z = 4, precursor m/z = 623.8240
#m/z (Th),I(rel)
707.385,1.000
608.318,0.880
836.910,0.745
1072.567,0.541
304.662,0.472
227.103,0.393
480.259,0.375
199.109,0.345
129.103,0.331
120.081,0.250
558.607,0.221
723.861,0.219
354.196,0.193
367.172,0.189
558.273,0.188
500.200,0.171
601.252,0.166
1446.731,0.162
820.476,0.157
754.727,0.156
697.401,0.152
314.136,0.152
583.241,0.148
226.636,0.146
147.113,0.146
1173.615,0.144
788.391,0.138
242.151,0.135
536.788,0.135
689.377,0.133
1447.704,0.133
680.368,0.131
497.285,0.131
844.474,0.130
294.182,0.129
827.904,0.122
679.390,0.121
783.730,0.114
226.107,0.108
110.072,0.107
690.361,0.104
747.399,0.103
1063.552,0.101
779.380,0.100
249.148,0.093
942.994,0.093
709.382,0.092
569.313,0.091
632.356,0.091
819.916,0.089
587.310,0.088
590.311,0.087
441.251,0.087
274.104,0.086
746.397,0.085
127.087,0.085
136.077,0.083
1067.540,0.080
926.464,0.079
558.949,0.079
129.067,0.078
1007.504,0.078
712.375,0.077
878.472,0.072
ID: HTQIQVLPESGETPMFKQFFK
Conf.: 0.99
Theoretical neutral mass: 2491.2570 Da
Error: +4.0 ppm
Intensity explained: 78%
Source protein: Gelsolin (GSN, A0ABM5F7C1)
Species: Pogona vitticeps
Residues the ladder does not order: H1-Q3, P8-E9, S10-E12, P14-M15
Matched peaks:
  707.385 b6
  608.318 b5
  836.910 y14++
  1072.567 y8
  304.662 b5++
  227.103 int(PE)
  480.259 b4
  199.109 int(TP)
  129.103 y1-H2O
  120.081 imm. F
  558.607 y14+++ 13C
  723.861 y12++
  354.196 b6++
  367.172 b3
  558.273 y14+++
  500.200 int(PESGE)
  601.252 int(PESGET)
  820.476 b7
  697.401 y5
  314.136 int(PES)
  147.113 y1
  1173.615 y9
  242.151 int(QI)
  536.788 y8++
  689.377 b6-H2O
  844.474 y6
  294.182 y2
  827.904 y14-H2O++
  679.390 a6
  110.072 imm. H
  690.361 b6-NH3
  1063.552 y18++
  779.380 y13-H2O++
  942.994 y16++
  569.313 y4
  587.310 y9++
  590.311 b5-H2O
  441.251 y3
  274.104 int(ESG)

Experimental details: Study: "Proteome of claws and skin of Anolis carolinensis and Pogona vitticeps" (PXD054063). The study covers Anolis carolinensis and Pogona vitticeps. Sample details: material: back skin. The protease used was trypsin. Mass spectrometer Orbitrap Exploris 480, fragmentation HCD.